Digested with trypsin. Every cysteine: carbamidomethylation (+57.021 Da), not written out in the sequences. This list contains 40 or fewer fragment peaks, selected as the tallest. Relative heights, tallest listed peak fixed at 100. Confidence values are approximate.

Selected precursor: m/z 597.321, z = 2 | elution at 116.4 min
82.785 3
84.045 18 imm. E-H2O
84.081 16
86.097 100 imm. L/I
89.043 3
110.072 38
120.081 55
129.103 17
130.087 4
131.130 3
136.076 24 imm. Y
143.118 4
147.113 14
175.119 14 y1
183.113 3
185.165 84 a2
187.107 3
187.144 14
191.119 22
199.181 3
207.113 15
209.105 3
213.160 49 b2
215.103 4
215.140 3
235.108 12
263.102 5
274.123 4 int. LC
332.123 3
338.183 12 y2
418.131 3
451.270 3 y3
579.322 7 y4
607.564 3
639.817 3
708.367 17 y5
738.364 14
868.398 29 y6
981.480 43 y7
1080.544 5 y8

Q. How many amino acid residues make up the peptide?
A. It has 9 residues.

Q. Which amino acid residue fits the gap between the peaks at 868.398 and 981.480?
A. The spacing comes out at 113.082. That corresponds to leucine or isoleucine (L/I), residue mass 113.084.

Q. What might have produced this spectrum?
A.
1. IVLCEQIYR: confident, 99%

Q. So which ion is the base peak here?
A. The ion imm. L/I accounts for m/z 86.097: the immonium ion of leucine or isoleucine.

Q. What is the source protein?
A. Ribosomal RNA large subunit methyltransferase H (rlmH, O25603, Helicobacter pylori), residues 130 to 138.